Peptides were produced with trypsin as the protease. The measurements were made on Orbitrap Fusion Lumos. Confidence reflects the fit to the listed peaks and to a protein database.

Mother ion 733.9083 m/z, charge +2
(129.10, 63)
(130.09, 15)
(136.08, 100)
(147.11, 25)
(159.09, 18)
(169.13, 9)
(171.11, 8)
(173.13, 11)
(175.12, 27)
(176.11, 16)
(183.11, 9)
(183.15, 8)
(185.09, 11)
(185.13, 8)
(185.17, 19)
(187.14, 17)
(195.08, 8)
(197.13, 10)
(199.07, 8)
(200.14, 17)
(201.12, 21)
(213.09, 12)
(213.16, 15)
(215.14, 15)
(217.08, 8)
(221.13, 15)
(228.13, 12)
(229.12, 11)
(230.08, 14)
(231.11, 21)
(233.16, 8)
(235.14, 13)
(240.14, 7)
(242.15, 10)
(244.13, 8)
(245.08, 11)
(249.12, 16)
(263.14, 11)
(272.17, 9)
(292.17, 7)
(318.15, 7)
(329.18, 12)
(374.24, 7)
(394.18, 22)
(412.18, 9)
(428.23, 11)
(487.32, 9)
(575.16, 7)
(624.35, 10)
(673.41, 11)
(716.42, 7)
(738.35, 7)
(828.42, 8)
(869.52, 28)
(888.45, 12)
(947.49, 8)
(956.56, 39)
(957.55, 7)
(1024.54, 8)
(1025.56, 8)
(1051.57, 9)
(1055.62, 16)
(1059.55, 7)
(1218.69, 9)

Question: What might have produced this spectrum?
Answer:
1. FTYVSPVWLQVK (near certain)

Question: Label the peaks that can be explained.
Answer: 147.11 = y1, 374.24 = y3, 487.32 = y4, 673.41 = y5, 869.52 = y7, 956.56 = y8, 1055.62 = y9, 1218.69 = y10, 249.12 = b2, 412.18 = b3, 129.10 = y1-H2O, 130.09 = y1-NH3, 231.11 = b2-H2O, 394.18 = b3-H2O, 221.13 = a2, 428.23 = int WLQ, 624.35 = int PVWLQ, 136.08 = Imm-Y, 159.09 = Imm-W

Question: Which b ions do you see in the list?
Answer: b2 and b3.

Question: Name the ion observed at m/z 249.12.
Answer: Identity of m/z 249.12: b2 - the first 2 residues (FT), charge 1+.

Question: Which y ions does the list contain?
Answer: y1, y3, y4, y5, y7, y8, y9 and y10.